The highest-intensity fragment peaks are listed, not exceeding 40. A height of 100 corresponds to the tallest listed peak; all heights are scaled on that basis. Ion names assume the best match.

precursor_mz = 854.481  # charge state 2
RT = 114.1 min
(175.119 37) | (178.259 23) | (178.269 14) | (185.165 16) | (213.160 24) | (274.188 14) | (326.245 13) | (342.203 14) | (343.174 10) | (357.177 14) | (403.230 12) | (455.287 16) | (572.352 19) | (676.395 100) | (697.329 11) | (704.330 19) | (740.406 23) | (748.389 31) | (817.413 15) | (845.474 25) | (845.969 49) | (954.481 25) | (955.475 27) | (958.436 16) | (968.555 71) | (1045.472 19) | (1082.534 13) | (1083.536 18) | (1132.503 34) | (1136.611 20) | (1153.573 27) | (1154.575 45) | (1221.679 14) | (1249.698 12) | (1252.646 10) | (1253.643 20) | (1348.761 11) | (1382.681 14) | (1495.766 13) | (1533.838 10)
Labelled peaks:
m/z 175.119: y1 +R
m/z 572.352: y5
m/z 968.555: y9
m/z 676.395: y12++ +LNR
m/z 357.177: b4
m/z 740.406: b7 +LNR
m/z 1136.611: b11
m/z 1249.698: b12 +I
m/z 1348.761: b13 +V
m/z 1533.838: b15 +NA
m/z 343.174: y3-NH3
m/z 1221.679: y11-NH3
m/z 845.474: precursor-H2O++
m/z 845.969: precursor-NH3++
m/z 185.165: IV-CO internal
m/z 213.160: IV internal
m/z 342.203: IDL internal
m/z 455.287: LEIV internal
Peptide call: AGIDLNRPGLEIVNAR, highly likely
PTMs: none | Theoretical neutral mass: 1706.9428 Da | Intensity explained: 53% | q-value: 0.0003 | Taxon: Rhizobium etli | Residues the ladder does not order: A1-D4, L5-R7, P8-E11, N14-A15

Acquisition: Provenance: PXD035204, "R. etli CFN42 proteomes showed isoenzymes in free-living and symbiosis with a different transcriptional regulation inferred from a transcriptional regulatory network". organism=Rhizobium etli CFN 42. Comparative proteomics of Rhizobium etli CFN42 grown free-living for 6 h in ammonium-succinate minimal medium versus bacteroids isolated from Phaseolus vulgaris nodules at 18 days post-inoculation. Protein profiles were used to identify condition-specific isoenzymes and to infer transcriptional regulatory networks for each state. Conditions of this sample: strain: CFN42; material: free-living cells; setting: free-living culture; time: 6 h growth; medium: minimal medium with ammonium chloride and succinate. Digestion was done with trypsin. Instrument: LTQ, HCD.